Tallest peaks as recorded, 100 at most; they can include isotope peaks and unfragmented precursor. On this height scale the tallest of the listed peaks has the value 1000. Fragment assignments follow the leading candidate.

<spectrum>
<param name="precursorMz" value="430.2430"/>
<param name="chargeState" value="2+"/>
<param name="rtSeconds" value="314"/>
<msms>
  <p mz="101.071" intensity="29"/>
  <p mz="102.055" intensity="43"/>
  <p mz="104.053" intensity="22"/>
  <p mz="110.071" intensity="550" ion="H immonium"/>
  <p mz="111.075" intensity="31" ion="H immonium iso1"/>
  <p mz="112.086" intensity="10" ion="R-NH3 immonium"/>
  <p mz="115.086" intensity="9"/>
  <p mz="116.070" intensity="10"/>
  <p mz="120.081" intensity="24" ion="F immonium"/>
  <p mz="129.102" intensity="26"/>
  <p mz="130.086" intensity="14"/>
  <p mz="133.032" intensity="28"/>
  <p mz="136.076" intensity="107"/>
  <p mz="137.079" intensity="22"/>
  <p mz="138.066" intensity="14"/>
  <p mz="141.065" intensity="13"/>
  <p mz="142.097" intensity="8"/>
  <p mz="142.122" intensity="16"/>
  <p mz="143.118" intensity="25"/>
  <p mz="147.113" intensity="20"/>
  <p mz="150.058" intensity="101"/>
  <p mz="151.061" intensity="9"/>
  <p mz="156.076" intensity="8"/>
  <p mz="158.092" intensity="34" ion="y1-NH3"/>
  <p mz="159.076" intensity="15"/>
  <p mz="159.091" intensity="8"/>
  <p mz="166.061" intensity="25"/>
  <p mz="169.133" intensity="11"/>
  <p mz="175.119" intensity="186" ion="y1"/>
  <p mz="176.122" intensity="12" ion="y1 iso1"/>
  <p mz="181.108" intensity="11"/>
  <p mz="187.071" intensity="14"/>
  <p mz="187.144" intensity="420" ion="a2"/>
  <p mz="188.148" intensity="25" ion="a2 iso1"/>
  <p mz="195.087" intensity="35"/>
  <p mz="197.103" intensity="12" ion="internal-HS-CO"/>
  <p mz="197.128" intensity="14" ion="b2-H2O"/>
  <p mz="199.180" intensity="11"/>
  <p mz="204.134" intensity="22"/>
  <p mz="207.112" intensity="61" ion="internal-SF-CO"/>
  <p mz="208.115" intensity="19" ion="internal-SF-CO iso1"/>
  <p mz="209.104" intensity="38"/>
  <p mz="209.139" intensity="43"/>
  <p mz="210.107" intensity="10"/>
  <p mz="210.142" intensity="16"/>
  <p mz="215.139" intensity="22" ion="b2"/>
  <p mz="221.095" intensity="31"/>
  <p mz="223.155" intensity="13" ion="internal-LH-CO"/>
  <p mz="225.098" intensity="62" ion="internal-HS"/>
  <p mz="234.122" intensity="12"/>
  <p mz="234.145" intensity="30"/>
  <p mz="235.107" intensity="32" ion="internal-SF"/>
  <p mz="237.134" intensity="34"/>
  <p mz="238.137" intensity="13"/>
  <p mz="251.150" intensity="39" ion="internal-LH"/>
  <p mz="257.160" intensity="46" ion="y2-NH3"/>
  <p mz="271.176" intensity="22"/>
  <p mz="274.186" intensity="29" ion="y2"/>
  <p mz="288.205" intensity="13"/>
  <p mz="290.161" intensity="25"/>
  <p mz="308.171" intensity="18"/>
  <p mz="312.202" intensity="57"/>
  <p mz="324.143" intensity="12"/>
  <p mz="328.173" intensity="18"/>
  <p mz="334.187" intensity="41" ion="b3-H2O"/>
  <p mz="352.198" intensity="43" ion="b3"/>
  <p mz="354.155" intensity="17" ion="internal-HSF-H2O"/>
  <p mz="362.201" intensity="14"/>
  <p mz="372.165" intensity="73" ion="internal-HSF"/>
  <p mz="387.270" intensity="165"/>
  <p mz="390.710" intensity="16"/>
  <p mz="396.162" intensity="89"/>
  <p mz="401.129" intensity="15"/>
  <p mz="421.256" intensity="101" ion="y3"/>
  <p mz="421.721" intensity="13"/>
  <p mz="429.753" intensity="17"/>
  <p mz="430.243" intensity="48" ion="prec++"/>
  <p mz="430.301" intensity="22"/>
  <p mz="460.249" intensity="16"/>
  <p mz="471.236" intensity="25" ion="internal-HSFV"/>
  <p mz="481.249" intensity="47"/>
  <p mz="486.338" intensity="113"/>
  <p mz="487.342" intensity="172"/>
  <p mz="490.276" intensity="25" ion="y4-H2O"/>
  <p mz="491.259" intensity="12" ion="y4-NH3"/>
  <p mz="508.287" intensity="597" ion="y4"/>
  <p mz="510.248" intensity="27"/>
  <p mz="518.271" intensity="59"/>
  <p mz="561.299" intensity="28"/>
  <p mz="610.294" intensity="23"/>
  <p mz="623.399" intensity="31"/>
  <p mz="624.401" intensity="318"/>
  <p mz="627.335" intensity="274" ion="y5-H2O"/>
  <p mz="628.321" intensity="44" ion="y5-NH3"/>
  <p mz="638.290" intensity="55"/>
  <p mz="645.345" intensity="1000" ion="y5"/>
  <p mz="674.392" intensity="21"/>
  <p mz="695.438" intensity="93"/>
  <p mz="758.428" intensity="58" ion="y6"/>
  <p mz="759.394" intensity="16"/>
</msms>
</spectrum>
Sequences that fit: {"TLHSFVR": "very high"}
Mods: none | Chemical formula: C39H62N12O10 | Theoretical neutral mass: 858.4712 Da | Precursor mass error: +0.3 ppm | Cleavages seen: 6 of 6 | Order not fixed by the main ion series: none

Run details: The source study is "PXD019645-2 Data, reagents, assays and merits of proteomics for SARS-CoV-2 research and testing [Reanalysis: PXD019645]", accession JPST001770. Proteolytic enzyme: trypsin. Run on Orbitrap Fusion Lumos.